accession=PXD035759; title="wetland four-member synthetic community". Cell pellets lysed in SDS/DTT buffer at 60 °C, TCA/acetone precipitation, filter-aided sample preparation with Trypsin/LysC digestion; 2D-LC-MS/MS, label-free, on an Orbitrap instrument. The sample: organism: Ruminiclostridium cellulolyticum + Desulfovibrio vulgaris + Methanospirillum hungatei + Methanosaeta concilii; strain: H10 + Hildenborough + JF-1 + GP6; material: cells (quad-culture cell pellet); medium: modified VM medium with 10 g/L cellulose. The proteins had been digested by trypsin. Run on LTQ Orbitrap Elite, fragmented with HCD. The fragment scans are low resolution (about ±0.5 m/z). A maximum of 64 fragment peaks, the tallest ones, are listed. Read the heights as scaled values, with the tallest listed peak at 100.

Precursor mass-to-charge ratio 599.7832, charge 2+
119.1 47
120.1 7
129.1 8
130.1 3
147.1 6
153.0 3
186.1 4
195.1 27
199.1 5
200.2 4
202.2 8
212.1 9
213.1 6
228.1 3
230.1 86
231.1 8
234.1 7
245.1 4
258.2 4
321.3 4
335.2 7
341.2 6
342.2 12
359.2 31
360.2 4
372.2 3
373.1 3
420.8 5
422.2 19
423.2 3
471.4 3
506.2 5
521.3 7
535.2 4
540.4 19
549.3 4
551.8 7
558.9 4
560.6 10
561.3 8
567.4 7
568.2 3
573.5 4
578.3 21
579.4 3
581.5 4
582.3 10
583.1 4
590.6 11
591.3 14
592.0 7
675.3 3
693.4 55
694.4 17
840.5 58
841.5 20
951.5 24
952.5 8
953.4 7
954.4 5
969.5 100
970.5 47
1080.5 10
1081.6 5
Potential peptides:
1) TQEFDGVSTSK	secure, 99%
Mods: none | Molecular formula: C50H79N13O21 | Calculated mass: 1197.5513 Da | Error: +0.4 ppm | Matched intensity: 73% | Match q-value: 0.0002 | Neutral mass: 1197.552 Da | Residues whose order the peaks leave open: none
Ion assignments: 147.1 (y1), 234.1 (y2), 335.2 (y3), 422.2 (y4), 521.3 (y5), 578.3 (y6), 693.4 (y7), 840.5 (y8), 420.8 (y8++), 969.5 (y9), 549.3 (y10++), 230.1 (b2), 359.2 (b3), 506.2 (b4), 129.1 (y1-H2O), 561.3 (y6-NH3), 675.3 (y7-H2O), 951.5 (y9-H2O), 1080.5 (y10-NH3), 540.4 (y10-H2O++), 212.1 (b2-H2O), 341.2 (b3-H2O), 342.2 (b3-NH3), 202.2 (a2), 590.6 (prec-H2O++), 360.2 (b3 isotope), 423.2 (y4 isotope), 579.4 (y6 isotope), 694.4 (y7 isotope), 841.5 (y8 isotope), 970.5 (y9 isotope), 1081.6 (y10-NH3 isotope)